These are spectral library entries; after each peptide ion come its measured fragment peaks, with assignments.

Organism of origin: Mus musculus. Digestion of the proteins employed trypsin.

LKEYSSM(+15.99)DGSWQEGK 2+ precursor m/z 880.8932
101.071 5 immonium Q
129.102 100 y1-H2O
130.086 4 y1-NH3
136.076 3 immonium Y
147.113 8 y1
159.092 4 immonium W
186.123 4 y2-H2O
204.086 2
204.134 23 y2
218.059 3
225.159 4 b2-NH3
240.134 5
242.186 23 b2
260.195 3
265.118 4
268.129 4
286.139 10
315.168 10 y3-H2O
333.176 13 y3
346.118 16
353.219 5 b3-H2O
371.229 22 b3
421.208 3 int KEY
423.261 13
431.207 4
443.224 3 y4-H2O
444.211 7 y4-NH3
449.201 9
459.202 13 int GSWQ
461.233 9 y4
534.291 4 b4
536.342 3
577.246 4
594.274 4
621.323 3 b5
622.262 9
647.307 9 y5
707.349 3
734.348 4 y6
735.344 6
791.372 15 y7
792.852 4
824.344 6 y14(2+)
848.895 10 parent-CH4SO(2+)
849.395 12 parent-CH4SO(2+) 13C
864.414 5
872.391 4 parent-NH3(2+)
906.396 10 y8
970.424 3 b8
1053.432 3 y9
1076.462 6 y10-CH4SO
1140.457 8 y10
1163.497 9 y11-CH4SO
1227.486 10 y11
1228.509 7
1326.550 8 y12-CH4SO
1390.554 8 y12
1428.596 2 b12
1438.603 2
1455.608 8 y13-CH4SO
1456.591 7
1501.595 2 y13-H2O
1519.605 8 y13
1520.603 9 y13 13C
Assignment confidence: near certain, 99%

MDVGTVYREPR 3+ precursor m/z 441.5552
101.071 3
104.053 57 immonium M
110.072 11
112.087 5 immonium R-NH3
115.087 3
120.081 20
126.055 3
129.102 20
130.087 7
136.076 14 immonium Y
143.118 4
147.113 10
158.092 4 y1-NH3
171.113 3
173.128 4 int TV-CO
174.058 12
175.119 24 y1
187.108 13 int DV-CO
196.144 8
199.180 3
201.069 16
201.124 4 int TV
215.103 4 int DV
219.080 14 a2
221.129 5
224.139 5
240.133 5 int VGT-H2O
247.075 25 b2
255.143 5 y2-NH3
257.077 9
258.144 4 int VGT
272.172 100 y2
300.118 14
301.127 4
328.113 15
456.292 4
460.751 5 y7(2+)
480.257 3 y8-H2O(2+)
489.261 42 y8(2+)
538.796 74 y9(2+)
540.290 3 y4-NH3
559.319 4
587.307 6 y10-H2O(2+)
587.801 5 y10-NH3(2+)
596.309 78 y10(2+)
601.304 5
621.339 4
633.315 4
658.389 8
676.372 3
678.357 6
683.334 3
703.352 14 y5-NH3
706.350 9
734.376 3
770.378 4
777.424 9
791.409 4
802.419 5 y6-NH3
805.421 16
892.451 12
903.455 4
920.449 20
960.489 9 y8-NH3
Assignment confidence: near certain, 99%

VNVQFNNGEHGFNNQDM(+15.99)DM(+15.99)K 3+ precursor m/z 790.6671
101.071 5 immonium Q
110.072 6 immonium H
117.103 6
120.080 4 immonium F
127.086 4
129.102 9 y1-H2O
138.055 5
141.101 3
147.113 6 y1
169.097 15
175.118 3
186.123 23 a2
197.092 19 b2-NH3
204.085 3
211.107 4
214.118 100 b2
228.134 12 int VQ
230.149 9 y2-CH4SO
268.165 10
276.134 4 int QF
294.148 25 y2
296.158 4 b3-NH3
313.186 22 b3
330.210 4
342.177 5 int NVQ
409.171 3 y3
424.218 3 b4-NH3
492.213 8 y4-CH4SO
556.207 7 y4
671.239 5 y5
684.766 4 y11(2+)
699.283 4
773.369 3
782.365 3
849.336 3 y7-CH4SO
851.329 4
859.842 8 y15-CH4SO(2+)
883.331 3 y15-NH3(2+)
891.842 5 y15(2+)
901.378 5
924.863 6
933.377 19 y16-CH4SO(2+)
934.367 5
948.368 3
956.379 3 y16-H2O(2+)
956.883 11
965.381 18 y16(2+)
980.386 5
980.874 3
988.395 4
988.896 15
997.408 7 y17-CH4SO(2+)
1015.441 3
1020.398 3 y17-H2O(2+)
1020.898 12 y17-NH3(2+)
1029.407 6 y17(2+)
1046.946 10 y18-CH4SO(2+)
1078.939 5 y18(2+)
1103.471 4
1104.456 4
1110.432 4
1167.479 7 y10-CH4SO
1231.471 6 y10
1304.530 3 y11-CH4SO
Assignment confidence: near certain, 99%